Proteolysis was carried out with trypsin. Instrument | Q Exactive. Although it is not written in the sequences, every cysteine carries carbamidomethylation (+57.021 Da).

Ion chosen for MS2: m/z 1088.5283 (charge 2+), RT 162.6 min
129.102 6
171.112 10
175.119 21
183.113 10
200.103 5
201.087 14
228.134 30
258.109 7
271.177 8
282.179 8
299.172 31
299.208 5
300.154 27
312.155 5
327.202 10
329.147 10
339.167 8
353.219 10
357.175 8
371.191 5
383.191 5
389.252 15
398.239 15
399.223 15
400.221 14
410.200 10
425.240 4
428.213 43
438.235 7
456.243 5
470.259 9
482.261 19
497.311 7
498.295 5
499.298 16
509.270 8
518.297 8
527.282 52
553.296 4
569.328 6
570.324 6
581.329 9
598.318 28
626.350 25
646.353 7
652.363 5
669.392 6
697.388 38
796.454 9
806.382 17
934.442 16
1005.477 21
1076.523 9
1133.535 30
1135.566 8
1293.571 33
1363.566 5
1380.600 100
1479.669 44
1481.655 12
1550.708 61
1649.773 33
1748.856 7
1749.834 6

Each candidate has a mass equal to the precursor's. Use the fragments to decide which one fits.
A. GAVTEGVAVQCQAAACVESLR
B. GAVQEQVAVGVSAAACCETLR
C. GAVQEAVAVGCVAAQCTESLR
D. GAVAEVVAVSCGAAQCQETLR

GAVAEVVAVSCGAAQCQETLR, candidate D.

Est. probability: 0.99
Interpreted peaks:
- int(AV), 171.112
- y(1), 175.119
- int(AQ), 200.103
- int(AE), 201.087
- b(3), 228.134
- int(QE), 258.109
- y(2)-NH3, 271.177
- b(4), 299.172
- int(VAE), 300.154
- int(AVAE), 371.191
- y(3), 389.252
- int(VAEV), 399.223
- a(5), 400.221
- b(5)-H2O, 410.200
- b(5), 428.213
- b(6)-H2O, 509.270
- y(4), 518.297
- b(6), 527.282
- b(7), 626.350
- y(5), 646.353
- a(8), 669.392
- b(8), 697.388
- b(9), 796.454
- y(6), 806.382
- y(7), 934.442
- y(8), 1005.477
- y(9), 1076.523
- y(10), 1133.535
- y(11), 1293.571
- y(12)-NH3, 1363.566
- y(12), 1380.600
- y(13), 1479.669
- y(14), 1550.708
- y(15), 1649.773
- y(16), 1748.856